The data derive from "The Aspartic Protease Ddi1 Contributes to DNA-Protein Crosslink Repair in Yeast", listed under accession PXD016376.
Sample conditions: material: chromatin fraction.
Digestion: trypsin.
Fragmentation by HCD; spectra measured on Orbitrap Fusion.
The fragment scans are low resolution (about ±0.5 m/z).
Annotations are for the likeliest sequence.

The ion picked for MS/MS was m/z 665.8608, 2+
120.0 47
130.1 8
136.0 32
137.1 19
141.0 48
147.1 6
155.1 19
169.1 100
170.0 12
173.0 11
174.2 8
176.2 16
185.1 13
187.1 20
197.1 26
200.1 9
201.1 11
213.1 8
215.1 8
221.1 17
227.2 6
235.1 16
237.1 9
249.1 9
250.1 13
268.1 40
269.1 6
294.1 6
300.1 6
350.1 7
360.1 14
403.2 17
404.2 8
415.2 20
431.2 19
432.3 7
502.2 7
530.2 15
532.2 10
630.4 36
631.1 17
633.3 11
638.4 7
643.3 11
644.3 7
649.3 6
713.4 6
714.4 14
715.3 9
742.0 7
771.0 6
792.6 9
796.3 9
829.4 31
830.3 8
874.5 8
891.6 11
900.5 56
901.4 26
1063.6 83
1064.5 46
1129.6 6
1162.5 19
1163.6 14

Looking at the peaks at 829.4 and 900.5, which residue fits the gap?
The match is alanine (A): gap 71.1, residue mass 71.0.

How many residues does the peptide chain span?
Residues: 12.

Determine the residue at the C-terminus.
Lysine, symbol K.

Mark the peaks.
155.1 y1 +K(+8), 415.2 y3 +FI, 530.2 y4 +D, 643.3 y5 +I, 714.4 y6 +A, 829.4 y7 +D, 900.5 y8 +A, 1063.6 y9 +Y, 532.2 y9^2, 1162.5 y10 +V, 630.4 y11^2 +P, 169.1 b2 +AP, 431.2 b4 +VY, 502.2 b5 +A, 141.0 a2, 403.2 a4, 250.1 b3-H2O or y2-H2O, 268.1 b3 or y2, 120.0 imm. F, 136.0 imm. Y, 432.3 b4 13C, 830.3 y7 13C, 901.4 y8 13C, 1064.5 y9 13C, 1163.6 y10 13C

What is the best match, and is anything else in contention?
APVYADAIDFIK(+8)
Assignment confidence: 0.99

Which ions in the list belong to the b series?
b2, b4 and b5.